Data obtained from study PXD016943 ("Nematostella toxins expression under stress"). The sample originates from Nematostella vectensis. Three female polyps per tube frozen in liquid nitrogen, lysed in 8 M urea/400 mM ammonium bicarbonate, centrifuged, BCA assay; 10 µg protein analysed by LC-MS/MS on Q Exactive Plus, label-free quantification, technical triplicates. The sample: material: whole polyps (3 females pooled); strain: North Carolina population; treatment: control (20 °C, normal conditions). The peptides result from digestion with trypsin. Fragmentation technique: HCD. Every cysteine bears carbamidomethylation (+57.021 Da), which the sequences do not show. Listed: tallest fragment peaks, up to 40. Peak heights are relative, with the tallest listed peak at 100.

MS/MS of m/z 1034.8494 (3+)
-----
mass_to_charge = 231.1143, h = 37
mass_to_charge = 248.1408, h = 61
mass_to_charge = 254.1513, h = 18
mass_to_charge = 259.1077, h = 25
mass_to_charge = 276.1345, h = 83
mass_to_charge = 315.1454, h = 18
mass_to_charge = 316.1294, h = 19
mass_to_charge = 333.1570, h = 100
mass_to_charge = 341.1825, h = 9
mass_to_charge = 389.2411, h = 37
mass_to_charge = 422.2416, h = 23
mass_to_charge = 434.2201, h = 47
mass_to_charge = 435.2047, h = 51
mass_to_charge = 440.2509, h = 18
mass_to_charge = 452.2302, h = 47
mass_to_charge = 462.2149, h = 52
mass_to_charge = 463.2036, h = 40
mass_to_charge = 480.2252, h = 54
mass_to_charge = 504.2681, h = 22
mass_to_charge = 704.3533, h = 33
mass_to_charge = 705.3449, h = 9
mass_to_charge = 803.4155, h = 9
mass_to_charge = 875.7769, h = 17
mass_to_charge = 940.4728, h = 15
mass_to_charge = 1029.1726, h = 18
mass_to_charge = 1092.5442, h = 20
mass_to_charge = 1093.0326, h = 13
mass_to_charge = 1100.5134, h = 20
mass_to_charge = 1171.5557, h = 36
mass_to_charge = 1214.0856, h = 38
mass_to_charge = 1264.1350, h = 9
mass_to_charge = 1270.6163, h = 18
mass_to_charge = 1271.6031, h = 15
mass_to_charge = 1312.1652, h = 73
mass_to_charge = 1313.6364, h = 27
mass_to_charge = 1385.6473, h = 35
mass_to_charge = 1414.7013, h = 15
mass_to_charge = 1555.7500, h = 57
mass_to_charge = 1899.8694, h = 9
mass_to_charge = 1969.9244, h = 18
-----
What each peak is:
  389.2411 y3
  504.2681 y4
  704.3533 y6
  803.4155 y7
  940.4728 y8
  1100.5134 y9
  1171.5557 y10
  1270.6163 y11
  1385.6473 y12
  1555.7500 y14
  1969.9244 y18
  1092.5442 y20²⁺
  1214.0856 y23²⁺
  1312.1652 y25²⁺
  276.1345 b2
  333.1570 b3
  480.2252 b4
  259.1077 b2-NH3
  315.1454 b3-H2O
  316.1294 b3-NH3
  462.2149 b4-H2O
  463.2036 b4-NH3
  248.1408 a2
  452.2302 a4
  1029.1726 parent-NH3³⁺
  254.1513 int(PVG)
  341.1825 int(PVGS)
  440.2509 int(PVGSV)
Candidates:
* QFGFPVGSVTLADEVGLDVACHVAEDLEK	0.99
Calculated monoisotopic mass: 3101.5016 Da
Precursor error: +8.0 ppm
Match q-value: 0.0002
Protein match: Enoyl-CoA hydratase (NEMVEDRAFT_v1g195800, A7T5A3)
Position in protein: 221-249
Order taken from the database: Q1-F2, P5-V6, G7-V9, T10-L11, A12-V15, G16-L17, A24-E25, L27-K29